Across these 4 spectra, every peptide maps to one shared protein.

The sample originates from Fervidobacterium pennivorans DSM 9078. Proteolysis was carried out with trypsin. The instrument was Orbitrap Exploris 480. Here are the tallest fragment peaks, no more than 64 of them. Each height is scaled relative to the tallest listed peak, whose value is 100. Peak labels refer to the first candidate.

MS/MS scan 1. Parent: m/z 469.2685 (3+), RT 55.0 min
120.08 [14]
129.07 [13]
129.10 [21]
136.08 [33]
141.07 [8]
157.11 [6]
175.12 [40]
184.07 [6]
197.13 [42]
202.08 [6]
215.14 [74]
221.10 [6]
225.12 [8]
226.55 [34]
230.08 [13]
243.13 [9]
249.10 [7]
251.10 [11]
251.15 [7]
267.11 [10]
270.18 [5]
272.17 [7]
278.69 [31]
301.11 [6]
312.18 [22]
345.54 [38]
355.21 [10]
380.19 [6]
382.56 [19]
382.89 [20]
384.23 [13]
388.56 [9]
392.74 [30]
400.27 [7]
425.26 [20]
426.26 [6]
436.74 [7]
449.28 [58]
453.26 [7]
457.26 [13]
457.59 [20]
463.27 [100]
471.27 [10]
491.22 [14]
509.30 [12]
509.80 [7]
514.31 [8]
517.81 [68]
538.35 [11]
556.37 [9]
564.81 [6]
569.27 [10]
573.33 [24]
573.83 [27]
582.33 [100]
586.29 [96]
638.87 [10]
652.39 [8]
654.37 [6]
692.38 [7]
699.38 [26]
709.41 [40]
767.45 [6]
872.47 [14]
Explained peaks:
ion	m/z
y1-H2O	157.11
y1	175.12
a2	215.14
b2-H2O	225.12
b2	243.13
int. EH-H2O	249.10
int. HL	251.15
int. EH	267.11
y4-NH3²⁺	270.18
y2	272.17
y4²⁺	278.69
y8³⁺	345.54
int. IEH	380.19
y9³⁺	388.56
y6²⁺	392.74
y3	400.27
y7²⁺	449.28
precursor-H2O³⁺	463.27
b4-H2O	491.22
y8-NH3²⁺	509.30
y8²⁺	517.81
y9-H2O²⁺	573.33
y9-H2O²⁺ M+1	573.83
y9²⁺	582.33
y10²⁺	638.87
y5-NH3	654.37
y6-NH3	767.45
Putative peptide: EIEHLLDRKPR
Posterior probability: 0.99
Lower-ranked matches: none in contention

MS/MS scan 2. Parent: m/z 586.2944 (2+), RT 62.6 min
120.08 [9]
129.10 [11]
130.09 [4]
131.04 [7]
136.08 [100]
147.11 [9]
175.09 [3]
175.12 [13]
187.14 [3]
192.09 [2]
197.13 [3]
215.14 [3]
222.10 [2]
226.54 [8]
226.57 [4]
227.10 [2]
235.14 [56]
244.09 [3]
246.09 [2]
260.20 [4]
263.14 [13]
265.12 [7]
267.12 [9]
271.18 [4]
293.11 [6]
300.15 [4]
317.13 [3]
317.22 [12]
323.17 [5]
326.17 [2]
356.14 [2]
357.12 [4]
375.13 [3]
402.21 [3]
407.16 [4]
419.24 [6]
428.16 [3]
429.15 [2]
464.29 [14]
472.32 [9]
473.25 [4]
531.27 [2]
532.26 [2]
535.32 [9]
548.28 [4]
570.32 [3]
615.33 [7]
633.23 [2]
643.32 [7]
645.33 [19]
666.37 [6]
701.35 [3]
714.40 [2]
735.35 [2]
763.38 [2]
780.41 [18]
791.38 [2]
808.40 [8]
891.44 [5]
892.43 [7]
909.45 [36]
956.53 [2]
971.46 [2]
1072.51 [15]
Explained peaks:
ion	m/z
imm(F)	120.08
y1-H2O	129.10
y1-NH3	130.09
imm(Y)	136.08
y1	147.11
a2	235.14
int. EN	244.09
int. NM	246.09
y2	260.20
b2	263.14
int. YE-CO	265.12
int. YE	293.11
int. NMA	317.13
y3	317.22
int. ENM-H2O	357.12
int. ENM	375.13
int. YEN	407.16
y4	464.29
y5	535.32
y6	666.37
y7-NH3	763.38
y7	780.41
y8-H2O	891.44
y8	909.45
y9	1072.51
Putative peptide: VYENMAFGLK
Posterior probability: 0.99
Lower-ranked matches: none in contention

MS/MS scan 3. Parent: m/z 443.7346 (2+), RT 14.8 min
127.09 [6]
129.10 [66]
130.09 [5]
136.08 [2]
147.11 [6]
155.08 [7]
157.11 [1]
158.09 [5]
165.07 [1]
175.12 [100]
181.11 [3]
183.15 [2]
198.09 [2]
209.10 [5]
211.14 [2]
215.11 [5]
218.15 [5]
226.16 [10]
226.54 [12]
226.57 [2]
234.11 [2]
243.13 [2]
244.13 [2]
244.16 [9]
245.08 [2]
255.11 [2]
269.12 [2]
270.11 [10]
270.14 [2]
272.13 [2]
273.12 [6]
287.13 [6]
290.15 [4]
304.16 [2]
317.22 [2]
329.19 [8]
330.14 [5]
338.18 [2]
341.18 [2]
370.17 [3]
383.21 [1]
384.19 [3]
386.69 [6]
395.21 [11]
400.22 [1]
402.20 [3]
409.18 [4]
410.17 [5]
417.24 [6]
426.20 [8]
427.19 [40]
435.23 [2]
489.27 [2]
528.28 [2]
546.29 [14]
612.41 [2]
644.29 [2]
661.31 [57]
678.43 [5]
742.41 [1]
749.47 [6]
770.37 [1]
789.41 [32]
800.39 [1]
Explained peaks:
ion	m/z
y1-H2O	157.11
y1-NH3	158.09
y1	175.12
b2	226.16
int. EI	243.13
int. DE	245.08
y2-NH3	287.13
y2	304.16
b3	341.18
y6-NH3²⁺	386.69
y6²⁺	395.21
y3-NH3	400.22
y3	417.24
precursor-NH3²⁺	435.23
y4-H2O	528.28
y4	546.29
y5-NH3	644.29
y5	661.31
y6	789.41
Putative peptide: PKDEIER
Posterior probability: 0.99
Lower-ranked matches: none in contention

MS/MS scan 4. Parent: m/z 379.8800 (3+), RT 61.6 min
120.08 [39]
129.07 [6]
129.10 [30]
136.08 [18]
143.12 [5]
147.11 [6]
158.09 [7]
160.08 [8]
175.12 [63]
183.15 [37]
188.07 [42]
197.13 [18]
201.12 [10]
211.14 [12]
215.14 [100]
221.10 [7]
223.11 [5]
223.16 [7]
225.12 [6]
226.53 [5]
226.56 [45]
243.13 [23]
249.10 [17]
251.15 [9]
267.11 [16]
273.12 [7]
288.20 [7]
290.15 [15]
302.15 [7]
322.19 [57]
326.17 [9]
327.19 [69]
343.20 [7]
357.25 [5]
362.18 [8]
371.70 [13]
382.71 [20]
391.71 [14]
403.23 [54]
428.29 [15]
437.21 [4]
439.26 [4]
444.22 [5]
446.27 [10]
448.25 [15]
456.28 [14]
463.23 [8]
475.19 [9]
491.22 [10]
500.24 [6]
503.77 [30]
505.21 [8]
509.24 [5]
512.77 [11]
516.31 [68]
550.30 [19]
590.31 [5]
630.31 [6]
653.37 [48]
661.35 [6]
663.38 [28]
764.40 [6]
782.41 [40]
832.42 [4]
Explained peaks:
ion	m/z
y1-NH3	158.09
y1	175.12
a2	215.14
int. HL-CO	223.16
b2-H2O	225.12
b2	243.13
int. EH-H2O	249.10
int. HL	251.15
int. EH	267.11
y2-NH3	273.12
y2	290.15
y5²⁺	327.19
y6-H2O²⁺	382.71
y6²⁺	391.71
y3	403.23
y7²⁺	448.25
y8-H2O²⁺	503.77
int. EIEH	509.24
y8²⁺	512.77
y4	516.31
y5	653.37
y6-H2O	764.40
y6	782.41
Putative peptide: LEIEHLLDR
Posterior probability: 0.99
Lower-ranked matches: none in contention

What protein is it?
Carbohydrate ABC transporter ATP-binding protein, CUT1 family (Ferpe_0412, H9UAK9).

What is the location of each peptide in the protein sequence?
VYENMAFGLK (93-102), PKDEIER (107-113), LEIEHLLDR (122-130), EIEHLLDRKPR (123-133).

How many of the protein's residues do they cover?
29 of 369 amino acid residues (8%).